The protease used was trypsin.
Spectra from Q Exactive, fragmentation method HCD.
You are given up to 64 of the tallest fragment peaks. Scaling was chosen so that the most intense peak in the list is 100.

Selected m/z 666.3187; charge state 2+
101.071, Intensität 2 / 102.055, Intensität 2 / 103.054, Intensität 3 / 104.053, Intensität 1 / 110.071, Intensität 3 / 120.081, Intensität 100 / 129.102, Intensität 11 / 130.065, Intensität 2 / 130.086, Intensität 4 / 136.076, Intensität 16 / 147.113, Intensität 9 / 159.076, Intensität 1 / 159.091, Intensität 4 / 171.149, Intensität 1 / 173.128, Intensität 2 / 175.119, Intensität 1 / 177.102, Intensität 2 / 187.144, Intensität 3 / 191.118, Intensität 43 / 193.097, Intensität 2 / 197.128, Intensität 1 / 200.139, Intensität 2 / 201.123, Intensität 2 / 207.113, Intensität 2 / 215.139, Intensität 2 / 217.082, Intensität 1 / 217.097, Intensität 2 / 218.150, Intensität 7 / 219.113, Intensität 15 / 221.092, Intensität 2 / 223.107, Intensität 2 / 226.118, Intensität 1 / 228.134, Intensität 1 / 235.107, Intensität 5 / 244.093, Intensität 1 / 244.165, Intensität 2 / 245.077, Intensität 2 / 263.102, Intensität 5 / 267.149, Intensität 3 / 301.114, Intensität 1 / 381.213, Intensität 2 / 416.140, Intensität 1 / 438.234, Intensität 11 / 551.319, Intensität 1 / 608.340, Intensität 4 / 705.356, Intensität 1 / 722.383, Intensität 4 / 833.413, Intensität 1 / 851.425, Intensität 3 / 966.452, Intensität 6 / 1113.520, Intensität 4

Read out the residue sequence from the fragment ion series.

Converting the precursor at m/z 666.3187 (2+) to neutral mass gives 1330.623 Da.

Here is the y series, read from the C-terminus and starting from water plus a proton (19.018):
y1 147.113: +128.095 = K
y2 218.150: +71.037 = A
y3 381.213: +163.063 = Y
y4 438.234: +57.021 = G
y5 551.319: +113.085 = L/I
y6 608.340: +57.021 = G
y7 722.383: +114.043 = N
y8 851.425: +129.042 = E
y9 966.452: +115.027 = D
y10 1113.520: +147.068 = F
What is left from the last y ion to MH+: 218.11 = possibly A + F

Result: [218.11]FDENGLGYAK, incomplete where a mass is shown. Each L may be isoleucine.

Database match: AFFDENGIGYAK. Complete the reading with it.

218.11: AF, 218.106 by calculation
Total: 1330.619 Da calculated, 1330.623 Da from the precursor.

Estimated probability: 0.99
Annotation:
102.055 imm(E)
120.081 imm(F)
129.102 y1-H2O
130.086 y1-NH3
136.076 imm(Y)
147.113 y1
191.118 a2
193.097 internal-GY-CO
200.139 y2-H2O
201.123 y2-NH3
207.113 internal-YA-CO
217.082 internal-DE-CO
218.150 y2
219.113 b2
221.092 internal-GY
228.134 internal-GIG
235.107 internal-YA
244.093 internal-EN
245.077 internal-DE
263.102 internal-FD
301.114 internal-ENG
381.213 y3
416.140 internal-DENG
438.234 y4
551.319 y5
608.340 y6
705.356 y7-NH3
722.383 y7
833.413 y8-H2O
851.425 y8
966.452 y9
1113.520 y10